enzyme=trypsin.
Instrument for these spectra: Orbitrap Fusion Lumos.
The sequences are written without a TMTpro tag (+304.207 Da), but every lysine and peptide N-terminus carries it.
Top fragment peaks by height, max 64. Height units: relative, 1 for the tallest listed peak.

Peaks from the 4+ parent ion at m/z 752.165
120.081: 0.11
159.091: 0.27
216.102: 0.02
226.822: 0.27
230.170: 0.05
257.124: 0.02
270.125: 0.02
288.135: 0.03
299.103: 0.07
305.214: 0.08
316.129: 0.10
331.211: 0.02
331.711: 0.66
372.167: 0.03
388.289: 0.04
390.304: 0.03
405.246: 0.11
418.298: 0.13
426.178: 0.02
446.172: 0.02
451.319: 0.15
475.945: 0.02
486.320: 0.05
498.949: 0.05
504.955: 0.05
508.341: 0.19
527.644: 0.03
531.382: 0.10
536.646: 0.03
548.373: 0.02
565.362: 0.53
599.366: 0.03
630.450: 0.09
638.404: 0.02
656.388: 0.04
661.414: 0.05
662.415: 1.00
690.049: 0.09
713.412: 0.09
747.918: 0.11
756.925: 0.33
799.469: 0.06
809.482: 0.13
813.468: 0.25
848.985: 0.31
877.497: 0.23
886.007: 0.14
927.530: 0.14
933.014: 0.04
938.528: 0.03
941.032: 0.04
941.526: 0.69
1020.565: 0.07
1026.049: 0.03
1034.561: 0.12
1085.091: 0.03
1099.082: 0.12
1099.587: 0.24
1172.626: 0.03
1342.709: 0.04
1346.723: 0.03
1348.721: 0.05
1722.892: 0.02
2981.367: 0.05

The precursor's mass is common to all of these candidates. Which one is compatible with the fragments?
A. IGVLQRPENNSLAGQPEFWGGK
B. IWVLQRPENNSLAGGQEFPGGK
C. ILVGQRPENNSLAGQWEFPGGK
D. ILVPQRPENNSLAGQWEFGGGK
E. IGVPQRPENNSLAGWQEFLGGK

The answer is C.

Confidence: confident
Fragment matches: 662.415 (y4) | 941.526 (b15++) | 331.711 (y4++) | 565.362 (y3) | 756.925 (b11++) | 848.985 (b13++) | 159.091 (Imm-W) | 813.468 (b12++) | 1099.587 (b17++ isotope) | 877.497 (b14++) | 508.341 (y2) | 451.319 (y1) | 809.482 (y5) | 418.298 (b1) | 1099.082 (b17++) | 1034.561 (b16++) | 405.246 (y5++) | 120.081 (Imm-F) | 316.129 (internal-WE) | 531.382 (b2) | 713.412 (b10++) | 630.450 (b3) | 305.214 (intact tag) | 486.320 (b6++) | 656.388 (b9++) | 933.014 (b15-NH3++) | 390.304 (a1) | 599.366 (b8++) | 1026.049 (b16-NH3++) | 938.528 (y6) | 288.135 (internal-WE-CO) | 372.167 (internal-GQW) | 1172.626 (b18++) | 257.124 (internal-AGQ)